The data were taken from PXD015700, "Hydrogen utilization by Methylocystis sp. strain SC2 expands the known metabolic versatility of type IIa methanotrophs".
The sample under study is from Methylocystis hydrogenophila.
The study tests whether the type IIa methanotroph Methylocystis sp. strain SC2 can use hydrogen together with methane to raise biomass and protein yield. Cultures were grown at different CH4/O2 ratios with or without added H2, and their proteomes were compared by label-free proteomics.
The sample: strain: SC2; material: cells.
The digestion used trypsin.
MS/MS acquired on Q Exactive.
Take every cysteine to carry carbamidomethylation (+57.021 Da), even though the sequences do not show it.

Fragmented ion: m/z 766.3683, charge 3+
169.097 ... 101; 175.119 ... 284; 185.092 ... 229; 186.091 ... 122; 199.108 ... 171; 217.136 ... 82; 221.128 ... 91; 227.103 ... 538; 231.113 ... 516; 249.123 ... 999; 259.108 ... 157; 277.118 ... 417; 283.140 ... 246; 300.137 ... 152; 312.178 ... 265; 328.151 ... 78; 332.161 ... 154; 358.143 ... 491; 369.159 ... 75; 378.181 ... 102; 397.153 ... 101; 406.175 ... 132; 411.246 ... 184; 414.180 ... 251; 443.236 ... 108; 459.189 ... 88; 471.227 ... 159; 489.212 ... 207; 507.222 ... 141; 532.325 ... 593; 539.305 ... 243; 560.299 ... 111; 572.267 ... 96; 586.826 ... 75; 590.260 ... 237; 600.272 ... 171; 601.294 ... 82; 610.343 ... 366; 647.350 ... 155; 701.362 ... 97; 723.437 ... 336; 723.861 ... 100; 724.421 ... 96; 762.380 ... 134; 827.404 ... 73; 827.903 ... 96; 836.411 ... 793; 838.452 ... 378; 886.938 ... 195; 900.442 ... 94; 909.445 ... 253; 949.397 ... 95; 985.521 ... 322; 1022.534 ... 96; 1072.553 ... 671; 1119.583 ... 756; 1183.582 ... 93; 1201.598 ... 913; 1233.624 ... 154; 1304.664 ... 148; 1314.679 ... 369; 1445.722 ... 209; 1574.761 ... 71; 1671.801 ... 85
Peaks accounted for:
- y1 +R, 175.119
- y2 +H, 312.178
- y3 +V, 411.246
- y4 +Q, 539.305
- y5 +A, 610.343
- y7 +DL, 838.452
- y8 +F, 985.521
- y9 +S, 1072.553
- b2 +EF, 277.118
- b2-H2O, 259.108
- b3-H2O, 406.175
- a2, 249.123
Candidates, best first: {"EFFSLPEM(ox)IDSFDLAQVHR": "near certain"}
Chemical formula: C104H153N25O32S; Cleavages seen: 9 of 18; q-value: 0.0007; Source protein: Glutamate--tRNA ligase (gltX_2, A0A9W6GSP4); Observed mass: 2296.083 Da
Probable co-eluting peptide: MPANPLFDDPIFR (2+, m/z 766.88): b3 300.137, b4 414.180, y4 532.325, y5 647.350, y6 762.380, y7 909.445, y8 1022.534, y9 1119.583, y10 1233.624, y11 1304.664